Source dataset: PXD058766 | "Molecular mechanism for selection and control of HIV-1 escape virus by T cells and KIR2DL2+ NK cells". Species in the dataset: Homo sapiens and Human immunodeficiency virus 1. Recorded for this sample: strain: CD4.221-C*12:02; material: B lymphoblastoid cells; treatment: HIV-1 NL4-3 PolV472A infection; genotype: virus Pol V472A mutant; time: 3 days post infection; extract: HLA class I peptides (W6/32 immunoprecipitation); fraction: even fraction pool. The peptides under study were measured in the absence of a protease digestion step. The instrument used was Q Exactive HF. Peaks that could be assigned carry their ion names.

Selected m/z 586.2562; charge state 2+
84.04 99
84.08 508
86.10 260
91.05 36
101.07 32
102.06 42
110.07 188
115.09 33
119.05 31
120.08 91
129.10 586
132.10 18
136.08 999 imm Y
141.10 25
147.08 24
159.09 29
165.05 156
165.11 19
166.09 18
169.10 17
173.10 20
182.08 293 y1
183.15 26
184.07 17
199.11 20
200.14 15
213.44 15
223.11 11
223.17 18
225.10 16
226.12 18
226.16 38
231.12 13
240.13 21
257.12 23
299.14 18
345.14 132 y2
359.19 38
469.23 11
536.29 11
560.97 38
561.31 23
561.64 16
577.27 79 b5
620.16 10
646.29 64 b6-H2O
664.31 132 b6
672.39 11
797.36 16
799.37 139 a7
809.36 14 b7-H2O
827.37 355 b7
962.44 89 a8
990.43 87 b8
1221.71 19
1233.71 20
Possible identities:
- RAYADSYYY: 0.99
PTMs: none; Theoretical neutral mass: 1170.4982 Da; Mass error: -0.3 ppm; Bond coverage: 4 of 8; Protein match: Coiled-coil domain-containing protein 50 (CCDC50, Q8IVM0); Protein's organism: Homo sapiens; Neutral mass: 1170.498 Da; Residues whose order the peaks leave open: R1-D5